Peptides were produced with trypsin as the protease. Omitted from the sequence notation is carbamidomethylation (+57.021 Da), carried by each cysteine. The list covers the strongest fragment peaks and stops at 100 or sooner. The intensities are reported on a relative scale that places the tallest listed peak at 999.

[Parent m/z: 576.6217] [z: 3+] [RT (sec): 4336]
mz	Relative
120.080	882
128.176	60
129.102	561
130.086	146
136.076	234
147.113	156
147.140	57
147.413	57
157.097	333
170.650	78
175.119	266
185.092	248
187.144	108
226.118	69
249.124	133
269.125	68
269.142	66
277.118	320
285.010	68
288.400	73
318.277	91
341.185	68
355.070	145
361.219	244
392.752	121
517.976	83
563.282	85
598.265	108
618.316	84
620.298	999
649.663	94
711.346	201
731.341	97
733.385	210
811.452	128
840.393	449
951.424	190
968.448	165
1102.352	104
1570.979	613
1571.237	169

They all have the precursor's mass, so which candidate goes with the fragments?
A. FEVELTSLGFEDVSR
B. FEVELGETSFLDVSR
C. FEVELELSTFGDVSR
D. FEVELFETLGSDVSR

Option D. Compare the matched b and y ions: 4 for A, 4 for B, 4 for C and 7 for D.

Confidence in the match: 0.99
Fragment assignments:
y6+	620.298
imm(F)	120.080
b2+	277.118
y1+	175.119
y3+	361.219
y7+	733.385
a2+	249.124
y5+	563.282
b5+	618.316